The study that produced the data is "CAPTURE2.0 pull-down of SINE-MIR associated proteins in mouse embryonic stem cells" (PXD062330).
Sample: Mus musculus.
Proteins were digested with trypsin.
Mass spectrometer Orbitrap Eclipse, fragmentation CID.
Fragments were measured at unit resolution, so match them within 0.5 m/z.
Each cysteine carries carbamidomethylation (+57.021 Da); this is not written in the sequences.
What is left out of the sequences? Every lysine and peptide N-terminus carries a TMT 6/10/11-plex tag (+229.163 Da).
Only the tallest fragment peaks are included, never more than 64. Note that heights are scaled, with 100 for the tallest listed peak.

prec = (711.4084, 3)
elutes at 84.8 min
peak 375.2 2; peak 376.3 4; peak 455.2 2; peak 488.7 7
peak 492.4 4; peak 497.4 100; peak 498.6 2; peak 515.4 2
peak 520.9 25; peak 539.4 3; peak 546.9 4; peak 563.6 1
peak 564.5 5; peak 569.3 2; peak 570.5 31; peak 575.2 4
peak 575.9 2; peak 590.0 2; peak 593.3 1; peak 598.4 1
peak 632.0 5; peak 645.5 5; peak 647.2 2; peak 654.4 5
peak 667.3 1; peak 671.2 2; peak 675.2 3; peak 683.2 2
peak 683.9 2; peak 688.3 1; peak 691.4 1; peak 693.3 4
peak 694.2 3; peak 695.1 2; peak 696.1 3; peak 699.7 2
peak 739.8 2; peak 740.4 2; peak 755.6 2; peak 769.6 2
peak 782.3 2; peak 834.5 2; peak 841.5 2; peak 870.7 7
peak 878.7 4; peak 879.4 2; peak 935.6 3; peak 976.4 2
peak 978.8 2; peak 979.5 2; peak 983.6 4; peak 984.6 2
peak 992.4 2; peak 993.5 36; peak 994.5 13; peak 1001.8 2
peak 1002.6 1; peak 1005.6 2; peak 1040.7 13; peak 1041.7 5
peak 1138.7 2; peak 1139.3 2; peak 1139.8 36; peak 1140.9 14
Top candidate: IILWDIGVPNQDYK - confident, 99%
Chemical formula: C95[13C]8H160N20[15N]2O26; Error: -2.3 ppm; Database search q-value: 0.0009; Source protein: Leucine-rich repeat and WD repeat-containing protein 1 (LRWD1, Q8BUI3); Organism: Mus musculus; Observed mass: 2131.203 Da
Ions assigned: 376.3: y1, 539.4: y2, 654.4: y3, 993.5: y6, 497.4: y6(2+), 546.9: y7(2+), 632.0: y9(2+), 983.6: b6, 1040.7: b7, 520.9: b7(2+), 1139.8: b8, 570.5: b8(2+), 984.6: b6 iso1, 994.5: y6 iso1, 1041.7: b7 iso1, 1140.9: b8 iso1